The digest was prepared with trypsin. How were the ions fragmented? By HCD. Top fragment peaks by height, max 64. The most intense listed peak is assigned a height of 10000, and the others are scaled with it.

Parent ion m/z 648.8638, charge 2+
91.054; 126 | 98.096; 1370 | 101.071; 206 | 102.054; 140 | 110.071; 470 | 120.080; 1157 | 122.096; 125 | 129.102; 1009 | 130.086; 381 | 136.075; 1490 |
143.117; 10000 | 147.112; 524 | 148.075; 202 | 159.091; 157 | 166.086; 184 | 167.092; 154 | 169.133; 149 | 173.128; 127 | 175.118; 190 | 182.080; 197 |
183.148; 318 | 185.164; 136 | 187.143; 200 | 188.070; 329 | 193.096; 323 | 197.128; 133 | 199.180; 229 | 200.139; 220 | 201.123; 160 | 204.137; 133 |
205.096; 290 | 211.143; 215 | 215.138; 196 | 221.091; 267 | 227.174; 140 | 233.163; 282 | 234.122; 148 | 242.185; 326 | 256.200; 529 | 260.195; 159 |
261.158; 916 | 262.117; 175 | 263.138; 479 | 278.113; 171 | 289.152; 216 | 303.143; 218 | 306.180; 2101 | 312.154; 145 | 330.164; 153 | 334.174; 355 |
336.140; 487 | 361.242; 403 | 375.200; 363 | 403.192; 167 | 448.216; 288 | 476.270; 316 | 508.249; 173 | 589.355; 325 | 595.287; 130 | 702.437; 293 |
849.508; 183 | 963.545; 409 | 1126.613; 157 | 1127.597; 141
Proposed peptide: [Carbamidomethyl]-IYNFLLDTLK
Reliability: 0.90
PTMs: carbamidomethylation on the N-terminus; Precursor error: +0.4 ppm; Bond coverage: 9 of 9; Observed mass: 1295.713 Da
Peak labels:
91.054; 126 "unassigned" | 98.096; 1370 "unassigned" | 101.071; 206 "unassigned" | 102.054; 140 "unassigned" | 110.071; 470 "unassigned" | 120.080; 1157 "immonium F" | 122.096; 125 "unassigned" | 129.102; 1009 "y1-H2O" | 130.086; 381 "y1-NH3" | 136.075; 1490 "immonium Y" |
143.117; 10000 "a1" | 147.112; 524 "y1" | 148.075; 202 "unassigned" | 159.091; 157 "unassigned" | 166.086; 184 "unassigned" | 167.092; 154 "unassigned" | 169.133; 149 "unassigned" | 173.128; 127 "unassigned" | 175.118; 190 "unassigned" | 182.080; 197 "unassigned" |
183.148; 318 "unassigned" | 185.164; 136 "unassigned" | 187.143; 200 "int TL-CO" | 188.070; 329 "unassigned" | 193.096; 323 "unassigned" | 197.128; 133 "int TL-H2O" | 199.180; 229 "int LL-CO" | 200.139; 220 "unassigned" | 201.123; 160 "unassigned" | 204.137; 133 "unassigned" |
205.096; 290 "unassigned" | 211.143; 215 "unassigned" | 215.138; 196 "int TL" | 221.091; 267 "unassigned" | 227.174; 140 "int LL" | 233.163; 282 "int FL-CO" | 234.122; 148 "int NF-CO" | 242.185; 326 "y2-H2O" | 256.200; 529 "unassigned" | 260.195; 159 "y2" |
261.158; 916 "int FL" | 262.117; 175 "int NF" | 263.138; 479 "unassigned" | 278.113; 171 "int YN" | 289.152; 216 "unassigned" | 303.143; 218 "unassigned" | 306.180; 2101 "a2" | 312.154; 145 "int LDT-H2O" | 330.164; 153 "int LDT" | 334.174; 355 "b2" |
336.140; 487 "unassigned" | 361.242; 403 "y3" | 375.200; 363 "int NFL" | 403.192; 167 "unassigned" | 448.216; 288 "b3" | 476.270; 316 "y4" | 508.249; 173 "unassigned" | 589.355; 325 "y5" | 595.287; 130 "b4" | 702.437; 293 "y6" |
849.508; 183 "y7" | 963.545; 409 "y8" | 1126.613; 157 "y9" | 1127.597; 141 "unassigned"